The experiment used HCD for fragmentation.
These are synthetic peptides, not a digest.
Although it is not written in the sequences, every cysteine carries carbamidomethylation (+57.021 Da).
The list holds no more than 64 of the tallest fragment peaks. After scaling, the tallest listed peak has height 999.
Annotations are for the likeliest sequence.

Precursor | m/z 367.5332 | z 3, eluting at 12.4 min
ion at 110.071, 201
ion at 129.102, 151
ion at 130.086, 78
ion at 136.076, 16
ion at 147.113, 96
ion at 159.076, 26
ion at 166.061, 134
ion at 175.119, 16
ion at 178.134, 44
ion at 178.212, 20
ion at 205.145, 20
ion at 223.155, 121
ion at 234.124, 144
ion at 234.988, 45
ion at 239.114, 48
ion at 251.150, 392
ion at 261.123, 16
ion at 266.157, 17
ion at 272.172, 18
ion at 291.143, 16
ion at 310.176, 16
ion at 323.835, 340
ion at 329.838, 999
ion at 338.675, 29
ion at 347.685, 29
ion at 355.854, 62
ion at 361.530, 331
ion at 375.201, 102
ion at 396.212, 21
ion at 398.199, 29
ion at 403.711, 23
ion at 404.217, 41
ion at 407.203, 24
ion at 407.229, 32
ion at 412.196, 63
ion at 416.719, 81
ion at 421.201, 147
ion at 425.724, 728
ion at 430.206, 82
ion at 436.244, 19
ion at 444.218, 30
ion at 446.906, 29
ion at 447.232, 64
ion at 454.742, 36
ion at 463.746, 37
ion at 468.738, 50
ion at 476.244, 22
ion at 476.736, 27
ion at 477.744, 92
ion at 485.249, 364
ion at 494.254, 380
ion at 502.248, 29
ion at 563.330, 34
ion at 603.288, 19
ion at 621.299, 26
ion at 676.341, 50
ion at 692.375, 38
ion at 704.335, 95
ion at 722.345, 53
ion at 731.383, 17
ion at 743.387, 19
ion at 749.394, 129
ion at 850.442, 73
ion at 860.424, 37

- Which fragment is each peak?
  147.113 is y1 +K, 310.176 is y2 +Y, 407.229 is y3 +P, 563.330 is y4 +R, 692.375 is y5 +E, 749.394 is y6 +G, 375.201 is y6 2+, 850.442 is y7 +T, 425.724 is y7 2+, 494.254 is y8 2+ +H, 329.838 is y8 3+, 251.150 is b2 +LH, 347.685 is b6 2+, 396.212 is b7 2+ +P, 477.744 is b8 2+ +Y, 129.102 is y1-H2O, 130.086 is y1-NH3, 731.383 is y6-H2O, 416.719 is y7-H2O 2+, 485.249 is y8-H2O 2+, 468.738 is b8-H2O 2+, 223.155 is a2, 361.530 is parent-H2O 3+, 159.076 is internal-TG, 239.114 is internal-HT, 261.123 is internal-PY, 444.218 is internal-TGER, 110.071 is H immonium, 136.076 is Y immonium

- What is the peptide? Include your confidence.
  LHTGERPYK, probability 99%